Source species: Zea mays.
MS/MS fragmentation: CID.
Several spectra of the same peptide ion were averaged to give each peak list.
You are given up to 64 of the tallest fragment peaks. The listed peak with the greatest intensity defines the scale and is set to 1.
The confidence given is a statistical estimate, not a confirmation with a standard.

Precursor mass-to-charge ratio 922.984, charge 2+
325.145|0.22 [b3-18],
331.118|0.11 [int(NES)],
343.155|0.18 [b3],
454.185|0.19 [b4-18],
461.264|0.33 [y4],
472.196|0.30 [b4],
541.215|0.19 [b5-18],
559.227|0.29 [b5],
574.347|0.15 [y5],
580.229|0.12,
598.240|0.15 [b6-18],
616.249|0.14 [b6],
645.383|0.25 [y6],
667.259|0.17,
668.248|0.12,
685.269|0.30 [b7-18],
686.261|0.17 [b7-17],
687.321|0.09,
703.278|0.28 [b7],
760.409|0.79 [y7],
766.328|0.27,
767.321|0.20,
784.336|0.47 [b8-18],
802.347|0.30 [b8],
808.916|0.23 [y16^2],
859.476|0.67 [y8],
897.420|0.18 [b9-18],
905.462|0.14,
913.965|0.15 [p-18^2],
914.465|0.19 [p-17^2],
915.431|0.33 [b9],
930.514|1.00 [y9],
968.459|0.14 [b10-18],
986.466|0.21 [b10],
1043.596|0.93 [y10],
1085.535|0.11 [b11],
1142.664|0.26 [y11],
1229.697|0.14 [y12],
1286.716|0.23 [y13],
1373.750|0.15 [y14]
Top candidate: EVNESGSVLAVDALSQVK
ID confidence: near certain, 99%
PTMs: none
Monoisotopic mass: 1843.9527 Da
Bond coverage: 13 of 17